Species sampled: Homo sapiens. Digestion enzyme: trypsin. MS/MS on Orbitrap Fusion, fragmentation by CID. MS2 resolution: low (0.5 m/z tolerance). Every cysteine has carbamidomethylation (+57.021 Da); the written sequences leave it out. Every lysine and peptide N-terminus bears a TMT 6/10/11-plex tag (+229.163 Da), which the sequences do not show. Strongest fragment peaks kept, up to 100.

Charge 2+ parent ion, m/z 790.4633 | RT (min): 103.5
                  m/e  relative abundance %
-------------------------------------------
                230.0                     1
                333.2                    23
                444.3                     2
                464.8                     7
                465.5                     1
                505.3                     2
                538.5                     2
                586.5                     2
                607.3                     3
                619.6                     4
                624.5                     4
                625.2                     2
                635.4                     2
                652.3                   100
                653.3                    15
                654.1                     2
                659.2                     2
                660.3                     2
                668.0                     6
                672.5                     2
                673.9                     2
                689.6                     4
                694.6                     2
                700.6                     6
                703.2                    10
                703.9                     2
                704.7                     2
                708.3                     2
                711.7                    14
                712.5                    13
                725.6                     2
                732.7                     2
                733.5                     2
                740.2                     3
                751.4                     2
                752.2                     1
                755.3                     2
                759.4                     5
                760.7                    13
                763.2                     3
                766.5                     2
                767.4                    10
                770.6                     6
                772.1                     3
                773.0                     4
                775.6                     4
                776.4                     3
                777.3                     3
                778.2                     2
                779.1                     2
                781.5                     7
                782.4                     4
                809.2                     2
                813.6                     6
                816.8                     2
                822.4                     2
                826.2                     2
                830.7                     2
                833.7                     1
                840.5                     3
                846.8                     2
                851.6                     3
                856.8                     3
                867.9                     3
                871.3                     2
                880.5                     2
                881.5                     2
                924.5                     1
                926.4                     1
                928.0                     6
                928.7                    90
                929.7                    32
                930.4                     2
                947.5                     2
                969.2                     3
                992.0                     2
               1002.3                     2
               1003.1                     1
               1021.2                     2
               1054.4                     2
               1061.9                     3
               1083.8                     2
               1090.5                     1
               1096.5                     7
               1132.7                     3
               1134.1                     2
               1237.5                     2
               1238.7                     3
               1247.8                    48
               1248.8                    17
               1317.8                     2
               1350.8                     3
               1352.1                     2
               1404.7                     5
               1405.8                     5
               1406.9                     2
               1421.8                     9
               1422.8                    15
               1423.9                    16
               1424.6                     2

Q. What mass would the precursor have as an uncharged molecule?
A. From (m/z − 1.00728) × 2 we get 1578.912 Da.

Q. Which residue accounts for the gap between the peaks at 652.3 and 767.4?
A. gap=115.1; residue=aspartate (D); residue mass=115.0

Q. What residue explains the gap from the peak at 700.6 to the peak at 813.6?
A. It works out to 113.0, which fits leucine or isoleucine (L/I) (residue mass 113.1).

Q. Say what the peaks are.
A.
- y3, 333.2
- y6, 652.3
- y7, 767.4
- b2, 700.6
- b3, 813.6
- b4, 928.7
- b6, 1132.7
- b7, 1247.8
- y6-17, 635.4
- precursor-18^2+, 781.5
- y6 13C, 653.3
- b4 13C, 929.7
- b7 13C, 1248.8

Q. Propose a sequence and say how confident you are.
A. LKIDFGDSAR, confident

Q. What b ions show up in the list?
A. b2, b3, b4, b6 and b7.

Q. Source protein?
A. Guanine nucleotide-binding protein G(i) subunit alpha-1 (GNAI1, P63096), residues 91 to 100.

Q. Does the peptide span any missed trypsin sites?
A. Yes; the enzyme missed 1, after K2.